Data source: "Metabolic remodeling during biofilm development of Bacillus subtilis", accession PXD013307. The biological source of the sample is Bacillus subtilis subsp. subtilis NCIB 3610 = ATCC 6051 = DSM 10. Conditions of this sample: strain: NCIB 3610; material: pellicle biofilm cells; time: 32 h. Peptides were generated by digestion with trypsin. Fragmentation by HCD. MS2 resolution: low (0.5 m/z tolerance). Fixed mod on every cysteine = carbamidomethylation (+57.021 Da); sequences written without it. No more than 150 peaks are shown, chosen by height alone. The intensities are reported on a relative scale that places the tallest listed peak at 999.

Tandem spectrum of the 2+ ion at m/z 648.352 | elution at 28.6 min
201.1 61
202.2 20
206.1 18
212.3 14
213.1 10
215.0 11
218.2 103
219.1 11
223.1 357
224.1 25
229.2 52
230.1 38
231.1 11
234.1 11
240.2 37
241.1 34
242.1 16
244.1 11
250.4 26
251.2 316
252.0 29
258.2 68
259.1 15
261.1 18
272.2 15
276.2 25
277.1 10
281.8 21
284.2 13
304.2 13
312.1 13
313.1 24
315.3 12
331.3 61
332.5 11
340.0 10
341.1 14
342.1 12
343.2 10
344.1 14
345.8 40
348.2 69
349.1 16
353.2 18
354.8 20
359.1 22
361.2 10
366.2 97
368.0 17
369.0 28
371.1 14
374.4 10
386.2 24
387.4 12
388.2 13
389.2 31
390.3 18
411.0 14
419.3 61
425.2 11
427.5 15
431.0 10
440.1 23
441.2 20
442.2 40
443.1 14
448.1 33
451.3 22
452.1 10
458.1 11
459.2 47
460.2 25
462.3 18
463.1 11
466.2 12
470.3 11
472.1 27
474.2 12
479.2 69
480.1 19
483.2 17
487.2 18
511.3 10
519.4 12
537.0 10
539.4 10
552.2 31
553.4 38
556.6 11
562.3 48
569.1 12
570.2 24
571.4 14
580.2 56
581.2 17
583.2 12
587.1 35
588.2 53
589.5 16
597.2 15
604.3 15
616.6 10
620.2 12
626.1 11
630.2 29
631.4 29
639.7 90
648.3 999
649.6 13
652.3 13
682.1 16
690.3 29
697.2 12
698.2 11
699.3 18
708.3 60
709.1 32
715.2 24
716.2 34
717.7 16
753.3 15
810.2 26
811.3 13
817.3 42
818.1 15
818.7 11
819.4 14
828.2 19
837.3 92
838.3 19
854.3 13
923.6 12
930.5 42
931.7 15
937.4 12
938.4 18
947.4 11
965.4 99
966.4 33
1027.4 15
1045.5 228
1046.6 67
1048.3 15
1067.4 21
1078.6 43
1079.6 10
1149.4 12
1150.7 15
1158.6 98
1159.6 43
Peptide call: HLDLTQEQLAK 99%
Monoisotopic mass: 1294.6881 Da
Explained intensity: 43%
Bonds covered: 9 of 10
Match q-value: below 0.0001
Protein: Stage 0 sporulation protein J (spo0J, P26497)
Species: Bacillus subtilis
Precursor neutral mass: 1294.689 Da
Peak assignments: y(2)-NH3 (201.1), y(2) (218.2), a(2) (223.1), b(2) (251.2), y(3) (331.3), b(3)-H2O (348.2), b(3) (366.2), y(4)-NH3 (442.2), y(4)-NH3 13C (443.1), y(4) (459.2), b(4) (479.2), b(4) 13C (480.1), b(5)-H2O (562.3), b(5) (580.2), b(5) 13C (581.2), y(5) (588.2), b(6)-H2O (690.3), b(6) (708.3), b(6) 13C (709.1), y(6) (716.2), y(7) (817.3), y(7) 13C (818.1), b(7)-H2O (819.4), b(7) (837.3), b(7) 13C (838.3), y(8) (930.5), b(8)-H2O (947.4), b(8) (965.4), b(8) 13C (966.4), y(9) (1045.5), y(9) 13C (1046.6), b(9) (1078.6), b(9) 13C (1079.6), y(10) (1158.6), y(10) 13C (1159.6)